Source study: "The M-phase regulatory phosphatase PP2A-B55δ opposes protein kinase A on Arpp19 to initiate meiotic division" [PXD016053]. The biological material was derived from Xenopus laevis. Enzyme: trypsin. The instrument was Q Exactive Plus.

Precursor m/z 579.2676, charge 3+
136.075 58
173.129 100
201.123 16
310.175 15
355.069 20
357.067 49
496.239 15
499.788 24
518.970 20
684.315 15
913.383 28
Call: SLYSMIQNDTSGEYK, high
Mods: none; Elemental formula: C74H114N18O28S; Calculated mass: 1734.7771 Da; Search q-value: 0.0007; Observed mass: 1734.781 Da
What each peak is: {"a2": 173.13, "Imm-Y": 136.08, "y8": 913.38, "b2": 201.12, "y4": 496.24, "y6": 684.32, "y2": 310.18}